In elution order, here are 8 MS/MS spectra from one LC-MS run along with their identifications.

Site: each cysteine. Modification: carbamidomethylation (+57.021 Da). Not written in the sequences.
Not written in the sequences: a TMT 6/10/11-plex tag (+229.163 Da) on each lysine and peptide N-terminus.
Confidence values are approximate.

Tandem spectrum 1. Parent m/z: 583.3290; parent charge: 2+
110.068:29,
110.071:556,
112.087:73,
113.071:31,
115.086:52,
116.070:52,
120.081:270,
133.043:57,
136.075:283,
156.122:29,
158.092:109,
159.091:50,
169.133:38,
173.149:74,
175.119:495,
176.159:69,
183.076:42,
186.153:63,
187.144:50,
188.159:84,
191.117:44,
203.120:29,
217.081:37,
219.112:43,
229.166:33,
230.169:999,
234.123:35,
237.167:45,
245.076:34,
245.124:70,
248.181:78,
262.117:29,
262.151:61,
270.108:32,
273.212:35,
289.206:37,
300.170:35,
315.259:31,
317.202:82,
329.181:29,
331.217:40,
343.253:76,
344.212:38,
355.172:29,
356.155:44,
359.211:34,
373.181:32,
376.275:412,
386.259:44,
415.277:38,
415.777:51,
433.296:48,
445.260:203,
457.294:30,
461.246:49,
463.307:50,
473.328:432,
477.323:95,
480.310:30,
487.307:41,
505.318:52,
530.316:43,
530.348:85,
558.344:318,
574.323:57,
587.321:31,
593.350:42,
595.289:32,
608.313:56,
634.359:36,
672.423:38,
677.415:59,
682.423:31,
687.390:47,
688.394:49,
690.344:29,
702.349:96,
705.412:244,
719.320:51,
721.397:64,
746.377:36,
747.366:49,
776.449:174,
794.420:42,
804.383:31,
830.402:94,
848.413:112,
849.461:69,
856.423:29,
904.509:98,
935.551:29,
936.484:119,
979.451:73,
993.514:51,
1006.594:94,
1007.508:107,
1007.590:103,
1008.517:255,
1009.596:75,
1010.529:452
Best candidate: SQLFAQSR - 99%
Molecular formula: C48[13C]4H85N14[15N]O15
Error: -1.7 ppm
Peak annotations:
ion	m/z
y(1)	175.119
y(2)	262.151
y(4)	461.246
y(5)	608.313
y(6)	721.397
y(7)	849.461
b(1)	317.202
b(2)	445.260
b(3)	558.344
b(4)	705.412
b(5)	776.449
b(6)	904.509
y(1)-NH3	158.092
y(2)-NH3	245.124
y(3)-NH3	373.181
a(1)	289.206
a(3)	530.348
a(4)	677.415
precursor-H2O++	574.323
imm(R-NH3)	112.087
imm(F)	120.081
whole tag	230.169

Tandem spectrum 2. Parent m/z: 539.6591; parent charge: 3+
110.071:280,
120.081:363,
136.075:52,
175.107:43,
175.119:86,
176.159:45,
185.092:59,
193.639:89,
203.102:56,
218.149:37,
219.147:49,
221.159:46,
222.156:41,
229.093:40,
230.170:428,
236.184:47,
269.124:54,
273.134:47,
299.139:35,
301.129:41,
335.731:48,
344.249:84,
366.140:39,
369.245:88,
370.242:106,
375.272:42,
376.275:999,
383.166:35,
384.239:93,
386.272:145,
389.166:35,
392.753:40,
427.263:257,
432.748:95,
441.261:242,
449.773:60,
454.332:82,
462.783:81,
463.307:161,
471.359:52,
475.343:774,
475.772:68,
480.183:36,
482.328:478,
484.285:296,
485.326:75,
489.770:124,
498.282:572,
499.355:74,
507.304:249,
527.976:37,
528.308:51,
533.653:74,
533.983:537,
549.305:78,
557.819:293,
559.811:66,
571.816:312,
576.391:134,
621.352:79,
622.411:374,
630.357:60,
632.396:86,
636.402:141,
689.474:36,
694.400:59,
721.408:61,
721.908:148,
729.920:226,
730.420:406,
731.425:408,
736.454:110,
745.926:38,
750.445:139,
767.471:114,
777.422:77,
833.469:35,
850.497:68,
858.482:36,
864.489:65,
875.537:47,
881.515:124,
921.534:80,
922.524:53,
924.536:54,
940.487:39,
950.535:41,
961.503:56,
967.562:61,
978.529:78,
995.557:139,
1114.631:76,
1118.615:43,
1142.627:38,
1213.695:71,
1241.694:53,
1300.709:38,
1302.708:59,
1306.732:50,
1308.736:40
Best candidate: RIPGNNNFVK - 99%
Molecular formula: C67[13C]8H123N19[15N]2O18
Error: -0.6 ppm
Peak annotations:
ion	m/z
y(1)	376.275
y(2)	475.343
y(3)	622.411
y(4)	736.454
y(5)	850.497
y(8)	1118.615
y(8)++	559.811
b(1)	386.272
b(1)++	193.639
b(2)	499.355
b(5)	767.471
b(5)++	384.239
b(6)	881.515
b(6)++	441.261
b(7)	995.557
b(7)++	498.282
b(8)	1142.627
b(8)++	571.816
b(9)	1241.694
b(9)++	621.352
y(5)-NH3	833.469
b(2)-NH3	482.328
b(4)-NH3	636.402
b(5)-NH3	750.445
b(6)-NH3	864.489
b(6)-NH3++	432.748
b(7)-NH3	978.529
b(7)-NH3++	489.770
a(2)	471.359
a(7)	967.562
a(8)	1114.631
a(9)	1213.695
precursor-H2O+++	533.653
precursor-NH3+++	533.983
internal NN	229.093
internal PGN	269.124
internal PGNN	383.166
imm(F)	120.081
whole tag	230.170

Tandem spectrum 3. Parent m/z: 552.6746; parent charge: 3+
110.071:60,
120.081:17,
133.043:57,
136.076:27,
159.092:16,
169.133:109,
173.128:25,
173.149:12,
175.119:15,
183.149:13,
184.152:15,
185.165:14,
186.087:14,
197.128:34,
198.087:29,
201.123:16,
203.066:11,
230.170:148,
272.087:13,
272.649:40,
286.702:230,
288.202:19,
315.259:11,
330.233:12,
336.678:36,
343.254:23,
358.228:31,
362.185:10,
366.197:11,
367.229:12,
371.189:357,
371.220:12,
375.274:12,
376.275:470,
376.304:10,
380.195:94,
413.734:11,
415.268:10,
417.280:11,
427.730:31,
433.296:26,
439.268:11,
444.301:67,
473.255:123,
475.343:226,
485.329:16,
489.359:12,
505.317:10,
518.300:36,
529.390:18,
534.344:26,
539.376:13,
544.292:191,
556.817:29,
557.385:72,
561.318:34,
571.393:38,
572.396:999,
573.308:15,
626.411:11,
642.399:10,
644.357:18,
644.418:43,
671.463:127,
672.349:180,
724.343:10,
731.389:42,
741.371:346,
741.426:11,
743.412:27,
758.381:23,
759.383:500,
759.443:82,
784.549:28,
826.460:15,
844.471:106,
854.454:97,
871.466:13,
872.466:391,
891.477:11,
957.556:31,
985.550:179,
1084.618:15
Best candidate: QDAQSLLVPVK - 99%
Molecular formula: C69[13C]8H132N16[15N]2O21
Error: -0.2 ppm
Peak annotations:
ion	m/z
y(1)	376.275
y(2)	475.343
y(3)	572.396
y(3)++	286.702
y(4)	671.463
y(5)	784.549
b(1)	358.228
b(2)	473.255
b(3)	544.292
b(4)	672.349
b(5)	759.383
b(6)	872.466
b(7)	985.550
b(8)	1084.618
b(5)-H2O	741.371
b(6)-H2O	854.454
a(1)	330.233
a(4)	644.357
a(5)	731.389
a(6)	844.471
a(7)	957.556
internal VP-CO	169.133
internal SL-CO	173.128
internal VP	197.128
internal SL	201.123
whole tag	230.170

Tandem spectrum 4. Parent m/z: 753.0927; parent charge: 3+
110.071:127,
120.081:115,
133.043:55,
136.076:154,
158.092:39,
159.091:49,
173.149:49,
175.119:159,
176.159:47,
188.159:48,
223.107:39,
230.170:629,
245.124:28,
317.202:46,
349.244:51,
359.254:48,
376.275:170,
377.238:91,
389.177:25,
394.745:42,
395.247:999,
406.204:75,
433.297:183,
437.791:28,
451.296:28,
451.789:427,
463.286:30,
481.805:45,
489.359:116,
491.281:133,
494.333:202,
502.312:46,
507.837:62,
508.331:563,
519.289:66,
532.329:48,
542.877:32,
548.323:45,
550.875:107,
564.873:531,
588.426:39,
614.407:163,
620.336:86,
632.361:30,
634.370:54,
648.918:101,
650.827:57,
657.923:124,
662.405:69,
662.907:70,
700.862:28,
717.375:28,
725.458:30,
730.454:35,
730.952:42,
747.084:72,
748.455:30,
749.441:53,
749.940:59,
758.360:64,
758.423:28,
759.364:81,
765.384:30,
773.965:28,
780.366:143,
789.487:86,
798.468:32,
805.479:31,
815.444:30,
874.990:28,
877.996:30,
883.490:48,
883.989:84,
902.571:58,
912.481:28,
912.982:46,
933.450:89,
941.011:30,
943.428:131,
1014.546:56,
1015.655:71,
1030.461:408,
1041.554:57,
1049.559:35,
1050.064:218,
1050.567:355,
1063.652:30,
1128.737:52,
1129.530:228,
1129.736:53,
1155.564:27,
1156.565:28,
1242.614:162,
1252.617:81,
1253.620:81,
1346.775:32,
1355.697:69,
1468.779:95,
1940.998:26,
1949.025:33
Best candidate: SKDIILVSYCTLGSSR - 99%
Molecular formula: C93[13C]8H171N23[15N]2O30S
Error: +0.4 ppm
Peak annotations:
ion	m/z
y(1)	175.119
y(4)	406.204
y(5)	519.289
y(6)	620.336
y(7)	780.366
y(8)	943.428
y(9)	1030.461
y(10)	1129.530
y(11)	1242.614
y(12)	1355.697
y(13)	1468.779
b(1)	317.202
b(3)	789.487
b(3)++	395.247
b(4)	902.571
b(4)++	451.789
b(5)	1015.655
b(5)++	508.331
b(6)	1128.737
b(6)++	564.873
b(7)++	614.407
b(8)++	657.923
y(1)-NH3	158.092
y(2)-NH3	245.124
y(4)-NH3	389.177
b(8)-H2O++	648.918
b(9)-H2O++	730.454
precursor-H2O+++	747.084
imm(C(cam))	133.043
imm(Y)	136.076
whole tag	230.170
b(9)-H2O++ isotope	730.952
b(6) isotope	1129.736

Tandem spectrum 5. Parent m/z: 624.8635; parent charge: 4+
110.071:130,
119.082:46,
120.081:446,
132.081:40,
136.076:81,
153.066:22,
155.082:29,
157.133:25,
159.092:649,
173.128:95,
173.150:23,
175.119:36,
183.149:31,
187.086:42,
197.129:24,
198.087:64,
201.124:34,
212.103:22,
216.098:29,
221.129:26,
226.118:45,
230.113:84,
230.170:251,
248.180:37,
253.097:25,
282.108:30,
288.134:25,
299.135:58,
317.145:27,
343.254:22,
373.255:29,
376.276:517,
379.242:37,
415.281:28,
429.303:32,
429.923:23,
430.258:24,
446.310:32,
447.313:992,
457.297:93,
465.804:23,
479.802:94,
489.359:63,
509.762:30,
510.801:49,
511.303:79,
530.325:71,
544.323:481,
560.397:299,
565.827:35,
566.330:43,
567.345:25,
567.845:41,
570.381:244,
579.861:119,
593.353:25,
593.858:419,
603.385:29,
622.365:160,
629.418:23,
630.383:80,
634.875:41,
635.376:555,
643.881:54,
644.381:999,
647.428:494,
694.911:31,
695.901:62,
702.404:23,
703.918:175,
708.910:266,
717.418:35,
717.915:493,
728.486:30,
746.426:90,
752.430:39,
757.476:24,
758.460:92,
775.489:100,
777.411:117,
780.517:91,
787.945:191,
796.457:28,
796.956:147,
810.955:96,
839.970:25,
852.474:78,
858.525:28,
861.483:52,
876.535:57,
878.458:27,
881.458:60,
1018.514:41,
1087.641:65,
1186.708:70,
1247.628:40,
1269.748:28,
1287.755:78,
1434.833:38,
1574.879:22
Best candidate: LKEEEVTFWTQSLAK - 99%
Molecular formula: C107[13C]12H189N22[15N]3O32
Error: +0.2 ppm
Peak annotations:
ion	m/z
y(1)	376.276
y(2)	447.313
y(3)	560.397
y(4)	647.428
y(5)	775.489
y(6)	876.535
b(1)	343.254
b(3)++	415.281
b(4)++	479.802
b(5)	1087.641
b(5)++	544.323
b(6)	1186.708
b(6)++	593.858
b(7)	1287.755
b(7)++	644.381
b(8)	1434.833
b(8)++	717.915
b(9)++	810.955
b(10)++	861.483
y(2)-H2O	429.303
y(4)-H2O	629.418
y(5)-H2O	757.476
y(5)-NH3	758.460
y(5)-H2O++	379.242
y(6)-H2O	858.525
y(6)-NH3++	430.258
b(7)-H2O	1269.748
b(7)-H2O++	635.376
b(8)-H2O++	708.910
b(10)-H2O++	852.474
internal VT-CO	173.128
internal QS-H2O	198.087
internal VT	201.124
internal TQ-H2O	212.103
internal QS	216.098
internal TQ	230.113
internal WT	288.134
internal TQS-H2O	299.135
internal TQS	317.145
imm(F)	120.081
imm(W)	159.092
whole tag	230.170

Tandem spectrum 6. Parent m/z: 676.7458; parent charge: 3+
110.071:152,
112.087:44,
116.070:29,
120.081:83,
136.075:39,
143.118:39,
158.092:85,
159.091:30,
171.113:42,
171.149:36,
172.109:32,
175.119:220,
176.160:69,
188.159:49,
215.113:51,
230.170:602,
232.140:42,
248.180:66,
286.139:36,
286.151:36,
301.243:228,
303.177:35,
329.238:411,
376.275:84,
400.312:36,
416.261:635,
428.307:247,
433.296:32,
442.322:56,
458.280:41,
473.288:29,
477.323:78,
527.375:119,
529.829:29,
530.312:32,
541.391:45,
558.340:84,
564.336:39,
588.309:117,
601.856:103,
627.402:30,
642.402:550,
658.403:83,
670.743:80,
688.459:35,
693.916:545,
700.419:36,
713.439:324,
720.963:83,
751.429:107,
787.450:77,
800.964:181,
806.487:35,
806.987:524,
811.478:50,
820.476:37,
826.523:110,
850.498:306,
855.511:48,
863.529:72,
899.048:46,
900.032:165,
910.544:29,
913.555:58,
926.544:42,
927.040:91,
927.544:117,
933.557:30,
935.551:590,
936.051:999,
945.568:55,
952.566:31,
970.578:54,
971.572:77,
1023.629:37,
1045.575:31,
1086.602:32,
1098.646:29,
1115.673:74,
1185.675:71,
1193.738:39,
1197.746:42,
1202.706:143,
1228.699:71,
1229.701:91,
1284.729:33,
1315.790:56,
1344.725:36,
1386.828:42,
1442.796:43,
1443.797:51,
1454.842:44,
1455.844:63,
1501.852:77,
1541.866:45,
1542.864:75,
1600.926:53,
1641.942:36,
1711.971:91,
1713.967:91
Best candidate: VVVDALSGLKGDLAGR - 99%
Molecular formula: C84[13C]8H160N22[15N]2O26
Error: +0.5 ppm
Peak annotations:
ion	m/z
y(1)	175.119
y(2)	232.140
y(3)	303.177
y(4)	416.261
y(6)	588.309
y(7)	945.568
y(7)++	473.288
y(8)++	529.829
y(9)	1115.673
y(9)++	558.340
y(10)	1202.706
y(10)++	601.856
y(11)	1315.790
y(11)++	658.403
y(12)	1386.828
y(12)++	693.916
y(13)	1501.852
y(13)++	751.429
y(14)	1600.926
y(14)++	800.964
y(15)++	850.498
b(1)	329.238
b(2)	428.307
b(3)	527.375
b(4)	642.402
b(5)	713.439
b(6)	826.523
b(7)	913.555
b(8)	970.578
b(10)++	720.963
b(12)++	806.987
b(13)++	863.529
b(14)++	899.048
y(1)-NH3	158.092
y(2)-NH3	215.113
y(3)-NH3	286.151
y(9)-NH3	1098.646
y(10)-NH3	1185.675
b(8)-H2O	952.566
a(1)	301.243
a(2)	400.312
precursor-H2O+++	670.743
internal GL-CO	143.118
internal GL	171.113
internal VDA	286.139
internal KGD	530.312
imm(R-NH3)	112.087
whole tag	230.170

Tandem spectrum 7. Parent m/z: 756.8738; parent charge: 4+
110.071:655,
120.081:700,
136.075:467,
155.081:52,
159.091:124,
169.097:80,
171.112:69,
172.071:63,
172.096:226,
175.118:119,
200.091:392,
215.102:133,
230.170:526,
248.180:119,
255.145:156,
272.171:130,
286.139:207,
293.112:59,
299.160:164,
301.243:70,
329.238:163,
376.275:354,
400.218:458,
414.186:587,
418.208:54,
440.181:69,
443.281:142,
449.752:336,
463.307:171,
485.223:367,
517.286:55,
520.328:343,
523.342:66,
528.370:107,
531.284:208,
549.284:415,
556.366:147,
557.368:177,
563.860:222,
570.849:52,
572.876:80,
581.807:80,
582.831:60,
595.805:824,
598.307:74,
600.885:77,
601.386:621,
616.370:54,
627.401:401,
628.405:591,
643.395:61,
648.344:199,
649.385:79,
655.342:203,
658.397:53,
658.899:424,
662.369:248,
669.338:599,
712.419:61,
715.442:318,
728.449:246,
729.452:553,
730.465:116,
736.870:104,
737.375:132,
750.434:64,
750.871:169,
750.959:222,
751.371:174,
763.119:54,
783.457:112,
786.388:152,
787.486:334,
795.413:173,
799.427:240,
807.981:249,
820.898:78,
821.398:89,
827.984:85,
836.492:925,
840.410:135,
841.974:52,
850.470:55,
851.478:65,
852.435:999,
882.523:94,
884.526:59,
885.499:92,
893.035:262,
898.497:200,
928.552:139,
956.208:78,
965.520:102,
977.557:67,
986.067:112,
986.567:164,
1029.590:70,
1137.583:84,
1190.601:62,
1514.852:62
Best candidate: FGDIHVYEFYASTEGNIGFVNYPR - 98%
Molecular formula: C139[13C]4H199N32[15N]O40
Error: +0.1 ppm
Peak annotations:
ion	m/z
y(1)	175.118
y(2)	272.171
y(5)	648.344
y(6)	795.413
y(7)	852.435
y(8)	965.520
b(3)	549.284
b(4)	662.369
b(5)	799.427
b(5)++	400.218
b(6)	898.497
b(6)++	449.752
b(7)++	531.284
b(8)	1190.601
b(8)++	595.805
b(9)++	669.338
b(10)++	750.871
b(11)++	786.388
y(2)-NH3	255.145
y(3)-NH3	418.208
b(12)-H2O++	820.898
internal GDI	286.139
internal YEF	440.181
imm(H)	110.071
imm(F)	120.081
imm(Y)	136.075
whole tag	230.170
b(10)++ isotope	751.371
b(12)-H2O++ isotope	821.398

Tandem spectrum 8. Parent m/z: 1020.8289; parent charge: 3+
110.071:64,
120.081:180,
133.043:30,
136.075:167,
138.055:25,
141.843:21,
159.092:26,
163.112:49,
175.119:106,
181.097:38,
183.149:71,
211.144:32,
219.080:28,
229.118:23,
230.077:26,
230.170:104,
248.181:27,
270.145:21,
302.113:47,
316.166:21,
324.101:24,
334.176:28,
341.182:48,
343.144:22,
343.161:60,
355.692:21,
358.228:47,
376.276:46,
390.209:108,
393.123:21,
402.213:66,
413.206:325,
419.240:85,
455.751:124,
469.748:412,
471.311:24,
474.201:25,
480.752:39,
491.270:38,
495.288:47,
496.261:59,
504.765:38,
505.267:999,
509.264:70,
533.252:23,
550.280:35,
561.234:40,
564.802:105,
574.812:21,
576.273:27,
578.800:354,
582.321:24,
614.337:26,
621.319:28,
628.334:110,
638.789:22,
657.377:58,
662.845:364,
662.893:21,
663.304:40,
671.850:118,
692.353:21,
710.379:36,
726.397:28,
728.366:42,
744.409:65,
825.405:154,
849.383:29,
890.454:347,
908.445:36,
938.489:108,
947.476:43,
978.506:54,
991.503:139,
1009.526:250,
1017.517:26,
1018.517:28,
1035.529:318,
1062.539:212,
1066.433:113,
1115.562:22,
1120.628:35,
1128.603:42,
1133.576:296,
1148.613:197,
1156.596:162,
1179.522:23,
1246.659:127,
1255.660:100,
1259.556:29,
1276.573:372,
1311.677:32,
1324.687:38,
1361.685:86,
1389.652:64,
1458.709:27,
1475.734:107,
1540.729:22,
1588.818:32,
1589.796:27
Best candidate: QLGESFSGIYCSLLPLGCWSADSQR - 99%
Molecular formula: C131[13C]4H207N34[15N]O42S2
Error: -1.1 ppm
Peak annotations:
ion	m/z
y(1)	175.119
y(3)	390.209
y(5)	576.273
y(6)	663.304
y(7)	849.383
y(9)	1066.433
y(10)	1179.522
y(11)	1276.573
y(11)++	638.789
y(12)	1389.652
b(1)	358.228
b(2)	471.311
b(4)	657.377
b(5)	744.409
b(7)	978.506
b(8)	1035.529
b(9)	1148.613
b(10)	1311.677
y(11)-NH3	1259.556
b(5)-H2O	726.397
b(8)-H2O	1017.517
b(12)-H2O	1540.729
internal GIY	334.176
imm(F)	120.081
imm(C(cam))	133.043
imm(Y)	136.075
imm(W)	159.092
whole tag	230.170
b(8)-H2O isotope	1018.517

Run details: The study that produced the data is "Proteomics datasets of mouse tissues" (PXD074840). Organism(s): Mus musculus. Sample conditions: strain: C57BL/6N; sex: male and female mixed in TMT set. Proteolysis: trypsin. Instrument: Orbitrap Exploris 240, HCD.